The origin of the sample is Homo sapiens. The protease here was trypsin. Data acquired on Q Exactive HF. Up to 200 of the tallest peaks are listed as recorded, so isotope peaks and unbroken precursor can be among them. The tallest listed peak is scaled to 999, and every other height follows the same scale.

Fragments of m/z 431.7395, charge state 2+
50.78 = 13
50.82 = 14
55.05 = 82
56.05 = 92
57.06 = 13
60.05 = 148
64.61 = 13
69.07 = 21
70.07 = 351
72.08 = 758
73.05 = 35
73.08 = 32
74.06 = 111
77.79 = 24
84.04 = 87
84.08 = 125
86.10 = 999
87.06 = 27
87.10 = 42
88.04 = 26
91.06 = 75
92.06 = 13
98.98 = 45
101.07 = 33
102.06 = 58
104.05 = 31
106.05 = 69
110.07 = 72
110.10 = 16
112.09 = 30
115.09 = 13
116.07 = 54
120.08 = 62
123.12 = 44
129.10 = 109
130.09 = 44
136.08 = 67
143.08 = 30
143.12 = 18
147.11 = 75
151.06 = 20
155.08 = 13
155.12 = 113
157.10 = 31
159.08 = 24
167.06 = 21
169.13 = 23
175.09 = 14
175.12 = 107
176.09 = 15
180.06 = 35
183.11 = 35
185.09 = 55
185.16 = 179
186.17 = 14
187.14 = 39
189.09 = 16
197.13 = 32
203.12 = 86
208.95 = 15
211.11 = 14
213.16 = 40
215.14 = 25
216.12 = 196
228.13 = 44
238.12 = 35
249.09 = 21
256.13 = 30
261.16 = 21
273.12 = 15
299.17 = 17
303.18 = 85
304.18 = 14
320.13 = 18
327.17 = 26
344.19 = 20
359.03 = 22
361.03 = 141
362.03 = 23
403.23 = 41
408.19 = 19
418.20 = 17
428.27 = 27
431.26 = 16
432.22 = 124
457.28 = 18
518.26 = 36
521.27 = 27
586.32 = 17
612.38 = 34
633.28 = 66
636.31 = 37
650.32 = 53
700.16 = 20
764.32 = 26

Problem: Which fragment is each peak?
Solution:
72.08 V immonium
73.08 V immonium isotope
84.04 E-H2O immonium
84.08 K-NH3 immonium
86.10 L/I immonium
87.06 N immonium
87.10 L/I immonium isotope
102.06 E immonium
104.05 M immonium
129.10 y1-H2O+
130.09 y1-NH3+
147.11 y1+
185.16 a2+
186.17 a2+ isotope
213.16 b2+
261.16 y2+
344.19 y3-CH4SO+
408.19 y3+
457.28 y4-CH4SO+
521.27 y4+
586.32 y5-CH4SO+
650.32 y5+

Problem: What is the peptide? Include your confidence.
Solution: VLELM(+15.99)NK
Conf.: good

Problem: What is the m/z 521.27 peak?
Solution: Ion y4+ is the peak at m/z 521.27: the last 4 residues (LMNK), charge 1+.

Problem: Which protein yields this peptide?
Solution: Nuclear pore complex protein Nup93 (NUP93, Q8N1F7), residues 638 to 644.

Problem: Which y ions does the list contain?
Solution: y1, y2, y3, y4 and y5.